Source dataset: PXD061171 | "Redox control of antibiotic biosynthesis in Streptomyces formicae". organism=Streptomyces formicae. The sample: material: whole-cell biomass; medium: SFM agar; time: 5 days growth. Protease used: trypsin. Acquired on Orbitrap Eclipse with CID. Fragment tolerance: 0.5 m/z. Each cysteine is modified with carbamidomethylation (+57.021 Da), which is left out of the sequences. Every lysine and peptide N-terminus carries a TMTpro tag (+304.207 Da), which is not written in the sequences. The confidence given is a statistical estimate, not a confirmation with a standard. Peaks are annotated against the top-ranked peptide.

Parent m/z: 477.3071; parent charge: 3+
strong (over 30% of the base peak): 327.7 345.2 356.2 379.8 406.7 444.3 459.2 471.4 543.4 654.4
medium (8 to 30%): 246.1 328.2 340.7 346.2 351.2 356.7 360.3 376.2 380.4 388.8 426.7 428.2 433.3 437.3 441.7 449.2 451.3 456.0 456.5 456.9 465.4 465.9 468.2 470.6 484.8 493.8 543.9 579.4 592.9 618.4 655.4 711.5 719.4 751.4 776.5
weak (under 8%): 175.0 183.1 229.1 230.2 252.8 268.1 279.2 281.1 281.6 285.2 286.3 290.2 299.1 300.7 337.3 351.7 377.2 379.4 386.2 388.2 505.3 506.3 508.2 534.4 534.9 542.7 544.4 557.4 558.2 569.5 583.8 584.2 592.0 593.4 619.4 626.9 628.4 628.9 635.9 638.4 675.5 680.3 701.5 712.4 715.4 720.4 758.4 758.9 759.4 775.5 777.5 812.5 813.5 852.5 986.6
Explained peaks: y(1)+ at 175.0 | y(2)+ at 246.1 | y(6)++ at 327.7 | y(3)+ at 345.2 | y(7)++ at 356.2 | b(5)-H2O++ at 379.8 | b(5)++ at 388.8 | y(8)++ at 406.7 | b(6)++ at 437.3 | y(4)+ at 444.3 | precursor-H2O+++ at 471.4 | b(7)-H2O++ at 484.8 | b(7)++ at 493.8 | b(2)+ at 505.3 | b(2)+ iso1 at 506.3 | b(8)-H2O++ at 534.4 | b(8)++ at 543.4 | y(5)+ at 557.4 | y(5)+ iso1 at 558.2 | b(9)++ at 592.9 | b(3)+ at 618.4 | b(10)++ at 628.4 | y(6)+ at 654.4 | y(6)+ iso1 at 655.4 | y(7)+ at 711.5 | y(7)+ iso1 at 712.4 | b(4)+ at 719.4 | b(4)+ iso1 at 720.4 | b(5)-H2O+ at 758.4 | b(5)+ at 776.5 | b(5)+ iso1 at 777.5 | y(8)+ at 812.5 | y(8)+ iso1 at 813.5 | b(7)+ at 986.6
Peptide: LSLTGPLVVAR
Assignment confidence: 0.99
Runners-up: -
Molecular formula: C59[13C]7H117N15[15N]2O17; Monoisotopic mass: 1428.8989 Da; Precursor mass error: +0.4 ppm; Backbone bonds with an ion: 9 of 10; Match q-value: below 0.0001; From protein: Fumarate hydratase class I (KY5_5170c, A0A291QF56); Residues: 383-393; Residues whose order the peaks leave open: L1-S2